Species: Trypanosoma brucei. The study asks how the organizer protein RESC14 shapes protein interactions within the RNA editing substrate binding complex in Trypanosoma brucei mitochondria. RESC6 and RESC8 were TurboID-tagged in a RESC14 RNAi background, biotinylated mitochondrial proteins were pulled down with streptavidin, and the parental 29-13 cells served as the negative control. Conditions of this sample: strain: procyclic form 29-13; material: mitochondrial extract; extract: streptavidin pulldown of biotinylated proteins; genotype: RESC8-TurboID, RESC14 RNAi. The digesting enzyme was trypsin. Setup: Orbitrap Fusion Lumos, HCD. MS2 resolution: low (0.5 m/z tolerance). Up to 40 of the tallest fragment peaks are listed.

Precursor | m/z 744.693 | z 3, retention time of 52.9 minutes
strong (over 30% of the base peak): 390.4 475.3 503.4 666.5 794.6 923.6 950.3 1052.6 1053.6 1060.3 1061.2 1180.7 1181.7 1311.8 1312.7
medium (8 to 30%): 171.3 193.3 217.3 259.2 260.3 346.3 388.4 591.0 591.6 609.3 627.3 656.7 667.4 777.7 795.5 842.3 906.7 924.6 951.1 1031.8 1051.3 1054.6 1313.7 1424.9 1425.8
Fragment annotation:
* 390.4 = y_3 +TNR
* 503.4 = y_4 +L
* 666.5 = y_5 +Y
* 794.6 = y_6 +Q
* 923.6 = y_7 +E
* 1311.8 = y_10 +MKE
* 656.7 = y_10^2
* 1424.9 = y_11 +I
* 777.7 = y_12^2 +E
* 842.3 = y_13^2 +E
* 906.7 = y_14^2 +E
* 950.3 = y_15^2 +S
* 1031.8 = y_16^2 +Y
* 1060.3 = y_17^2 +G
* 171.3 = b_2 +IG
* 1051.3 = y_17-H2O^2
* 591.0 = y_9^2 or b_10^2
* 1052.6 = y_8 or b_9
* 1180.7 = y_9 or b_10
* 667.4 = y_5 M+1
* 795.5 = y_6 M+1
* 924.6 = y_7 M+1
* 1312.7 = y_10 M+1
* 1425.8 = y_11 M+1
Match: IGYSEEEIMKEEQYLTNR - very strong
Modifications: none
Intensity explained: 69%
Cleavages seen: 13 of 17
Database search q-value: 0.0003
Precursor neutral mass: 2231.057 Da
Stretches of unproven order: M9-E11, T16-R18